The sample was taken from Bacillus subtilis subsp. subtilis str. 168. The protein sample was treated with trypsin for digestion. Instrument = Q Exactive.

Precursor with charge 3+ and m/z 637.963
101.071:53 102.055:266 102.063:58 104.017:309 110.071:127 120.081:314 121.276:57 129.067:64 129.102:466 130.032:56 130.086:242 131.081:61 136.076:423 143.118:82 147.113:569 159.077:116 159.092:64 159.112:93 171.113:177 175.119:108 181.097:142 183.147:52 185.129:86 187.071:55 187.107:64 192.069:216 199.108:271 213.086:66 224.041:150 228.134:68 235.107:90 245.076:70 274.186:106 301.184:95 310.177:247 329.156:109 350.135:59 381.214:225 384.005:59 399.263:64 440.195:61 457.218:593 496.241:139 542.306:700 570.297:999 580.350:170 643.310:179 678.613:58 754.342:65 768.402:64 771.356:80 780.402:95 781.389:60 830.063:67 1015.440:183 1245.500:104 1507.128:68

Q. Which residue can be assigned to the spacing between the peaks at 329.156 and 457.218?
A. The residue mass of glutamine (Q) is 128.059, which matches the gap of 128.062.

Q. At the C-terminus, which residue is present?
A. K (lysine).

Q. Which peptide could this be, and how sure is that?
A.
#1 GRDQLPTEDEQFDAYK - 99%

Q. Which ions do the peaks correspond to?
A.
- 101.071: immonium Q
- 102.055: immonium E
- 120.081: immonium F
- 129.102: y1-H2O+
- 130.086: y1-NH3+
- 136.076: immonium Y
- 147.113: y1+
- 159.077: DA-CO internal
- 171.113: PT-CO internal
- 181.097: PT-H2O internal
- 187.071: DA internal
- 199.108: PT internal
- 235.107: AY internal
- 245.076: ED internal
- 310.177: y2+
- 329.156: b3+
- 350.135: DAY internal
- 381.214: y3+
- 457.218: b4+
- 496.241: y4+
- 542.306: a5+
- 570.297: b5+
- 643.310: y5+
- 754.342: y6-NH3+
- 768.402: b7+
- 1015.440: y8+

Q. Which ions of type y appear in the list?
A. y1, y2, y3, y4, y5 and y8.

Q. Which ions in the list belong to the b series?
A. b3, b4, b5 and b7.